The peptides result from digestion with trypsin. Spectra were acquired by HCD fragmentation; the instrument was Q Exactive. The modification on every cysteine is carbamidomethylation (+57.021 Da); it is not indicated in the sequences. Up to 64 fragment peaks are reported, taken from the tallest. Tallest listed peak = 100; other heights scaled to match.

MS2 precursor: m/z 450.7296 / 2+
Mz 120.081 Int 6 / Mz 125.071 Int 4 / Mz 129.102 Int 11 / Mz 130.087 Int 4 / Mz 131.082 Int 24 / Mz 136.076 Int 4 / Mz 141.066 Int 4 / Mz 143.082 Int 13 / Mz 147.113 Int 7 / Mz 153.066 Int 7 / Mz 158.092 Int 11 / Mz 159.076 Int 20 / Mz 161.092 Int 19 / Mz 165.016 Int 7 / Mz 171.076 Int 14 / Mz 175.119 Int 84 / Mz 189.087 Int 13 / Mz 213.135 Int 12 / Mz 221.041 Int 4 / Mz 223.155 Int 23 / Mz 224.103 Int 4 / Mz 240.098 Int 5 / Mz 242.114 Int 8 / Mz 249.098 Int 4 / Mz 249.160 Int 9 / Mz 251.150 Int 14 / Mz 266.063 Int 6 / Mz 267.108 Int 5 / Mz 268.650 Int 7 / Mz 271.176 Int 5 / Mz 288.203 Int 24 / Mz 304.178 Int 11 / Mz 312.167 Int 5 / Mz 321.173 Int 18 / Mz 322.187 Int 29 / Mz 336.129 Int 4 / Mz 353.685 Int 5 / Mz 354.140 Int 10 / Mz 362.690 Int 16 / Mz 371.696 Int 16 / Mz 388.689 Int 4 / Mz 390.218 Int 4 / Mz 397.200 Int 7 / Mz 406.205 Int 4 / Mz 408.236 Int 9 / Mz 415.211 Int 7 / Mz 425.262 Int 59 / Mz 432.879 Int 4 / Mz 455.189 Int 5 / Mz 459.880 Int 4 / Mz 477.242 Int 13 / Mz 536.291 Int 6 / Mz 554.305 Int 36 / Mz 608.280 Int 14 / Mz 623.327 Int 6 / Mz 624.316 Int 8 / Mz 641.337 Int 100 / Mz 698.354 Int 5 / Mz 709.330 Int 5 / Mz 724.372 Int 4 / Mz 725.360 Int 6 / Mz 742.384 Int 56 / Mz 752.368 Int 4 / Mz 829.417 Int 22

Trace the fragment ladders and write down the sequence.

Converting the precursor at m/z 450.7296 (2+) to neutral mass gives 899.445 Da.

y-ion series, C-terminus onward, starting at 19.018 (water plus a proton):
y1 175.119: +156.101 = R
y2 288.203: +113.084 = L/I
y3 425.262: +137.059 = H
y4 554.305: +129.043 = E
y5 641.337: +87.032 = S
y6 742.384: +101.047 = T
y7 829.417: +87.033 = S
From the final y ion to the whole peptide (MH+): 71.03 = A

Sequence matched: ASTSEHIR (theoretical mass 899.446 Da). Note that the steps do not separate L from I.

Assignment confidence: 0.99
Peak assignments: 641.337 y5, 175.119 y1, 425.262 y3, 742.384 y6, 554.305 y4, 131.082 a2, 288.203 y2, 223.155 int. HI-CO, 829.417 y7, 159.076 b2, 161.092 int. ST-CO, 321.173 y5 2+, 362.690 y6-H2O 2+, 371.696 y6 2+, 251.150 int. HI, 171.076 int. ST-H2O, 189.087 int. ST, 158.092 y1-NH3, 354.140 int. SEH, 408.236 y3-NH3, 242.114 b3-H2O, 624.316 y5-NH3, 268.650 y4-H2O 2+, 415.211 y7 2+, 725.360 y6-NH3, 536.291 y4-H2O, 623.327 y5-H2O, 455.189 int. TSEH, 271.176 y2-NH3, 267.108 int. EH, 312.167 y5-H2O 2+, 249.098 int. EH-H2O, 141.066 b2-H2O, 724.372 y6-H2O, 406.205 y7-H2O 2+, 336.129 int. SEH-H2O